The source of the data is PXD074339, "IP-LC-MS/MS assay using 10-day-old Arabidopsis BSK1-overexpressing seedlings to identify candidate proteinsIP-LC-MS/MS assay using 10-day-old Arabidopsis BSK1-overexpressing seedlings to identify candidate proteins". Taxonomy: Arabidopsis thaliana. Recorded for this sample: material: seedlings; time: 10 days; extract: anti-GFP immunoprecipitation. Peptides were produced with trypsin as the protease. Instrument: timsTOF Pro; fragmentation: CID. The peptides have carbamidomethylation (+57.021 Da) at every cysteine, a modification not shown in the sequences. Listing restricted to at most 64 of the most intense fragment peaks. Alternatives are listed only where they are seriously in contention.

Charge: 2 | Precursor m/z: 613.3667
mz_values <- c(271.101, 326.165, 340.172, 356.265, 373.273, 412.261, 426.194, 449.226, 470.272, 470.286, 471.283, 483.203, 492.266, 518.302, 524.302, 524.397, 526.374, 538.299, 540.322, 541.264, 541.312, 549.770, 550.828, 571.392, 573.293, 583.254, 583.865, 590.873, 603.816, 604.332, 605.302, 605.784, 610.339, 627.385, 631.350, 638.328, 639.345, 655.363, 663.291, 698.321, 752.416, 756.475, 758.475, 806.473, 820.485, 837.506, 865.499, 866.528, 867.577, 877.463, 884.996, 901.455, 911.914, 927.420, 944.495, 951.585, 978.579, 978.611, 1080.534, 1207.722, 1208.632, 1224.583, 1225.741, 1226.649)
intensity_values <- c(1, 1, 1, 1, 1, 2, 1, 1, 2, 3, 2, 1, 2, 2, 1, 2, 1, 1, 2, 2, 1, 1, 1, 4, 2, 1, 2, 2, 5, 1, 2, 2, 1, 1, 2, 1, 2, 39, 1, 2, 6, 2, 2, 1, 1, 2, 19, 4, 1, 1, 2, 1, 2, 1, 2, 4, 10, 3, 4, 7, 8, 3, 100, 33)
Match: RVVDANPLITK 0.99
Calculated mass: 1224.7190 Da
Backbone bonds with an ion: 7 of 10
Stretches of unproven order: R1-D4
Fragment assignments: 1225.741 precursor | 655.363 b6 | 865.499 b8 | 978.579 b9 | 752.416 b7 | 571.392 y5 | 470.272 b4 | 540.322 b10(2+) | 837.506 a8 | 756.475 y7 | 638.328 b6-NH3 | 541.312 b5